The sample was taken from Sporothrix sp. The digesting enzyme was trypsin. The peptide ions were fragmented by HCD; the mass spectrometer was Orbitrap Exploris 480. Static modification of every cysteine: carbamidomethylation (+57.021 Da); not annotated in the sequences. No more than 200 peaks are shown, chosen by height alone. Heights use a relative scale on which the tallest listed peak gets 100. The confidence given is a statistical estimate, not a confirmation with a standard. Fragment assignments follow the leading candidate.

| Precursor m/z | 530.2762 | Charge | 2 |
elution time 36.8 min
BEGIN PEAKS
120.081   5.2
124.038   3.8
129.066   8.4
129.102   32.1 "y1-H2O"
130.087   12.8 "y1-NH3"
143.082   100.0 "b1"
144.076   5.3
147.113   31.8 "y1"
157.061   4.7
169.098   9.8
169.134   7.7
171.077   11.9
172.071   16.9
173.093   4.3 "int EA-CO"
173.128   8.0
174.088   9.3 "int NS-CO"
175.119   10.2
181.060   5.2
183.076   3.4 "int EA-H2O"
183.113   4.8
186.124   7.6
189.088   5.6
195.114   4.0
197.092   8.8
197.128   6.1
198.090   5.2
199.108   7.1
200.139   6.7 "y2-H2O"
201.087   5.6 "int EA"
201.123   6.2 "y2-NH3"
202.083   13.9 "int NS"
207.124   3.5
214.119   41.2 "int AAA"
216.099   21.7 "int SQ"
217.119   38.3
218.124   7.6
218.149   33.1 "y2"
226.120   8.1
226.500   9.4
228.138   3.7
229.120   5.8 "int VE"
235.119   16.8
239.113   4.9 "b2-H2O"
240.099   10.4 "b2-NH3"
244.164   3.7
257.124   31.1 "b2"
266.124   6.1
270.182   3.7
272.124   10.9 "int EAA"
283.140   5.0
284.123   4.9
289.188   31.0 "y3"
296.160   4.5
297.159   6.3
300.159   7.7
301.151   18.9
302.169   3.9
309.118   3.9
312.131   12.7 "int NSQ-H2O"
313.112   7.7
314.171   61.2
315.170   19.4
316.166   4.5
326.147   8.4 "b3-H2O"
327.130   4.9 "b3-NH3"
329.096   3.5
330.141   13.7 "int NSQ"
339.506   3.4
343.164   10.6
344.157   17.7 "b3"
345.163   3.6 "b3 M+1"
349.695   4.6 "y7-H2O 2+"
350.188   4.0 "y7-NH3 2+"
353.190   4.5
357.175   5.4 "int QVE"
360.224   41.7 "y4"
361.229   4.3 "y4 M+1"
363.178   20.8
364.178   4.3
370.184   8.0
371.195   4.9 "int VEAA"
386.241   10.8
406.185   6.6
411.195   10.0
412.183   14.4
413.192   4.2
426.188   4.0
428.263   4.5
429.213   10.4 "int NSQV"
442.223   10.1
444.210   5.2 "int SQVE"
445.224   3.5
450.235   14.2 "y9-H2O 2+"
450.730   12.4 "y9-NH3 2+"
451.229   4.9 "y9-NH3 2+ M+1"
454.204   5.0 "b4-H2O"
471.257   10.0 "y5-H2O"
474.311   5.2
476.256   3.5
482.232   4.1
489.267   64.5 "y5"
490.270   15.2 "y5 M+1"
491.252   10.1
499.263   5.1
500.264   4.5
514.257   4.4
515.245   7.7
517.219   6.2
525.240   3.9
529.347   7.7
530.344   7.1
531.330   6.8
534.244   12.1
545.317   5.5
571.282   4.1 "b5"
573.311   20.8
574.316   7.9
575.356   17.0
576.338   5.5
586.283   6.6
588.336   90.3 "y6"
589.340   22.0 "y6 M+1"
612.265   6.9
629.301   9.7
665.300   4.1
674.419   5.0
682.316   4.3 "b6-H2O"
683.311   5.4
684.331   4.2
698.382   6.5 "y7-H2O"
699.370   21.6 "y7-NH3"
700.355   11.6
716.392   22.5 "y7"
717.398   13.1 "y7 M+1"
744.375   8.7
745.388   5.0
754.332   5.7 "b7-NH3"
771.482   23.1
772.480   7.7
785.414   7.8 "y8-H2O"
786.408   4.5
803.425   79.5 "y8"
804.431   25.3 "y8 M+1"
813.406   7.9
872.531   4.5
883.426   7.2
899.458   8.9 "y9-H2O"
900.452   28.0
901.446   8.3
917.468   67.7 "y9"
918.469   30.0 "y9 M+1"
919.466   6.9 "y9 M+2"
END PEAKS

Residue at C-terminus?
Lysine, written K.

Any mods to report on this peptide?
Yes. To report: carbamylation on the N-terminus.

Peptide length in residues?
Its length is 10 residues.

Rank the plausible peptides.
(+43.01)-VNSQVEAAAK, probability 85%

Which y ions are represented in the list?
y1, y2, y3, y4, y5, y6, y7, y8 and y9.

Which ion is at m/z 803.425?
m/z: 803.425 | Ion: y8 | Description: the last 8 residues (SQVEAAAK), charge 1+

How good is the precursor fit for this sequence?
Error in ppm: +2.1 (calculated m/z 530.2751).

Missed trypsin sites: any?
No missed sites.